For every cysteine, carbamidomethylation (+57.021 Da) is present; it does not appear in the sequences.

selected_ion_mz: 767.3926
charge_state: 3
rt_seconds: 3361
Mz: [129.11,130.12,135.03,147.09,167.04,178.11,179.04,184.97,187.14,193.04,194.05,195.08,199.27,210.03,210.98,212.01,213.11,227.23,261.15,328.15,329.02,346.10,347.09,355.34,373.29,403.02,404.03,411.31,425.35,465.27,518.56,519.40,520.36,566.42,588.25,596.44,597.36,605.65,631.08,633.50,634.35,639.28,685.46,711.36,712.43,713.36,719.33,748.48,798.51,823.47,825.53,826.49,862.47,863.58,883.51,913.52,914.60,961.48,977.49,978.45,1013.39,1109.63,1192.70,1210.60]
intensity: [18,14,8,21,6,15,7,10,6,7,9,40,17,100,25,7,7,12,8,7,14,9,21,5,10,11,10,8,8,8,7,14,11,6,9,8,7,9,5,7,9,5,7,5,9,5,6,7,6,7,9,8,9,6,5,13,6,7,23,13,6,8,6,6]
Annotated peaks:
129.11,y1-H2O
147.09,y1
187.14,y3 2+
199.27,a2
227.23,b2
328.15,b3
355.34,y3-H2O
373.29,y3
465.27,b4
520.36,y4
605.65,b11 2+
633.50,y5
719.33,b13 2+
748.48,y6
823.47,b7
862.47,y7
977.49,y8
978.45,y8 isotope
Putative peptide: IITHPNFNGNTLDNDIM(+15.99)LIK with an M+1 precursor (90%); else RLVHQNSASDDAEASMISKLK (5%)
Monoisotopic mass: 2298.1678 Da
Intensity explained: 27%
Backbone bonds with an ion: 12 of 19
Neutral mass: 2299.156 Da (M+1 peak)

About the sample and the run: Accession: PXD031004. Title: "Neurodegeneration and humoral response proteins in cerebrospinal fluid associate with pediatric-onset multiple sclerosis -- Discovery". The biological source of the sample is Homo sapiens. Sample conditions: material: cerebrospinal fluid; time: first demyelinating attack. The proteins underwent trypsin digestion. Acquired on Orbitrap Fusion. Fragment tolerance: 0.5 m/z.